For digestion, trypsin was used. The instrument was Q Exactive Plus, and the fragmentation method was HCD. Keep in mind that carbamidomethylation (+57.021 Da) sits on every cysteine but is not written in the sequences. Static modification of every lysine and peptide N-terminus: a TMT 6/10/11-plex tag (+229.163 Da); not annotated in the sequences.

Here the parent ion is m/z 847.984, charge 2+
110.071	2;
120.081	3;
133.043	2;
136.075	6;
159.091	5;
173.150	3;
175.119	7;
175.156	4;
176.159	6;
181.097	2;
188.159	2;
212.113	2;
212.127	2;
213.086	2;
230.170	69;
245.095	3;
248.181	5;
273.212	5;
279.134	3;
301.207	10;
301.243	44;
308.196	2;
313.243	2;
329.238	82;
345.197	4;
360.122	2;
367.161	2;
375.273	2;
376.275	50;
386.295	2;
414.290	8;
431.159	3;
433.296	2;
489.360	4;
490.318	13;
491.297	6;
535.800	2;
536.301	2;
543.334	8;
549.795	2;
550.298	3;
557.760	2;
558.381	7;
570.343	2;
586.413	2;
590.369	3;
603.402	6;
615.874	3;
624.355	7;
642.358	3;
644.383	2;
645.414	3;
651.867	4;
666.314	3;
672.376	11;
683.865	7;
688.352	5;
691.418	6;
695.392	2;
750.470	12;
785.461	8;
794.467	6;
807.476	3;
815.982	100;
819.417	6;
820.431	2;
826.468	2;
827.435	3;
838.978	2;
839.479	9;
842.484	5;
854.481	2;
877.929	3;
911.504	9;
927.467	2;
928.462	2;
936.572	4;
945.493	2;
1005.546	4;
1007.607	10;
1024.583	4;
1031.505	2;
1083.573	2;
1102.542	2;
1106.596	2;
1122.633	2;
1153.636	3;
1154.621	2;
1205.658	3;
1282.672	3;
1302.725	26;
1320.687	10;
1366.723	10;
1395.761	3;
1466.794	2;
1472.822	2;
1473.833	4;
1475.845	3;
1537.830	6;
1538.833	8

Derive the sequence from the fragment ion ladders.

For the precursor at m/z 847.984 in charge state 2+, the neutral mass is 1693.953 Da.

y fragments, read from the C-terminus, starting with one water and one proton (19.018):
y1 376.275: +357.257 = K(+229.16)
y2 490.318: +114.043 = N
y3 603.402: +113.084 = L/I
y4 750.470: +147.068 = F
y6 936.572: +186.102 = possibly S + V
y7 1007.607: +71.035 = A
y8 1122.633: +115.026 = D
y10 1366.723: +244.090 = possibly M(+15.99) + P
How far from the last y ion to MH+? 328.24 = V with the terminal +229.16

We read the b series from the N-terminus, starting from a proton (1.007):
b1 329.238: +328.231 = V with the terminal +229.16
b? 688.352: +359.114 = a gap (residues unknown)
b? 945.493: +257.141 = possibly R + T

The steps fix V<gap 244.090>DA<gap 186.102>FLNK, where a mass stands for residues that they leave open. Each L may be isoleucine.

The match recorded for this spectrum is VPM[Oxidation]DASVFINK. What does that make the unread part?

PM[Oxidation] accounts for the 244.090 gap (calc. 244.088).
SV accounts for the 186.102 gap (calc. 186.100).
The whole peptide comes to 1693.948 Da, against 1693.953 measured.

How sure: secure, 99%
Ion assignments: imm(F) 120.081 | whole tag 230.170 | a1 301.243 | b1 329.238 | internal-PM[Oxidation]D 360.122 | y1 376.275 | internal-PM[Oxidation]DA 431.159 | y2 490.318 | y3 603.402 | b4-CH4SO 624.355 | y10-CH4SO++ 651.867 | y10++ 683.865 | b4 688.352 | b5-CH4SO 695.392 | y4 750.470 | p-CH4SO++ 815.982 | p-H2O++ 838.978 | y6 936.572 | b7 945.493 | y7 1007.607 | y8 1122.633 | y10-CH4SO 1302.725 | y10 1366.723